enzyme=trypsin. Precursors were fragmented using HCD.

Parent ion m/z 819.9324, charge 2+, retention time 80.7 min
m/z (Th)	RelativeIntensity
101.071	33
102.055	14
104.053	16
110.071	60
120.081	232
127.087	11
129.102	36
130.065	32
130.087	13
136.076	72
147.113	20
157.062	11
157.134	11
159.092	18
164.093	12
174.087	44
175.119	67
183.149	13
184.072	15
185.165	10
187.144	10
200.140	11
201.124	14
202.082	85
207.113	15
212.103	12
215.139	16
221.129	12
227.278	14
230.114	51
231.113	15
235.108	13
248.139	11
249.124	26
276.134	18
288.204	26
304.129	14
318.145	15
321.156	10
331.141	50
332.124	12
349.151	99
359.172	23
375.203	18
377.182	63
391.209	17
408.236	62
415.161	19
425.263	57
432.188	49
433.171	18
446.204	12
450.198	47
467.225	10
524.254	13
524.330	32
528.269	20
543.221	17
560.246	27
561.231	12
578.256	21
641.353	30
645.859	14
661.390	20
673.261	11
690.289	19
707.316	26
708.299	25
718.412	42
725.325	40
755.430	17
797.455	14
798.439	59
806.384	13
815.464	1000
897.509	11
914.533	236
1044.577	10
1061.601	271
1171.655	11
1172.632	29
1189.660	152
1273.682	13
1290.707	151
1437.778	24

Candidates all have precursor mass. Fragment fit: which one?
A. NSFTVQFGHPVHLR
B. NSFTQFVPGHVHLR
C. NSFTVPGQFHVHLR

Option B: NSFTQFVPGHVHLR. Matched b and y ions per candidate: 13 for A, 19 for B and 12 for C.

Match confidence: very high, 99%
Marked peaks: 175.119 is y(1), 288.204 is y(2), 425.263 is y(3), 524.330 is y(4), 661.390 is y(5), 718.412 is y(6), 815.464 is y(7), 408.236 is y(7)^2, 914.533 is y(8), 1061.601 is y(9), 1189.660 is y(10), 1290.707 is y(11), 645.859 is y(11)^2, 1437.778 is y(12), 202.082 is b(2), 349.151 is b(3), 450.198 is b(4), 578.256 is b(5), 725.325 is b(6), 798.439 is y(7)-NH3, 897.509 is y(8)-NH3, 1044.577 is y(9)-NH3, 1172.632 is y(10)-NH3, 1273.682 is y(11)-NH3, 184.072 is b(2)-H2O, 331.141 is b(3)-H2O, 332.124 is b(3)-NH3, 432.188 is b(4)-H2O, 433.171 is b(4)-NH3, 560.246 is b(5)-H2O, 561.231 is b(5)-NH3, 707.316 is b(6)-H2O, 708.299 is b(6)-NH3, 806.384 is b(7)-H2O, 174.087 is a(2), 321.156 is a(3), 207.113 is SF-CO internal, 212.103 is TQ-H2O internal, 221.129 is FT-CO internal, 230.114 is TQ internal, 231.113 is FT-H2O internal, 235.108 is SF internal, 248.139 is QF-CO internal, 249.124 is FT internal, 276.134 is QF internal, 359.172 is FTQ-H2O internal, 375.203 is QFV internal, 377.182 is FTQ internal, 391.209 is VPGH internal, 524.254 is FTQF internal, 528.269 is PGHVH internal, 641.353 is PGHVHL internal, 101.071 is immonium Q, 110.071 is immonium H, 120.081 is immonium F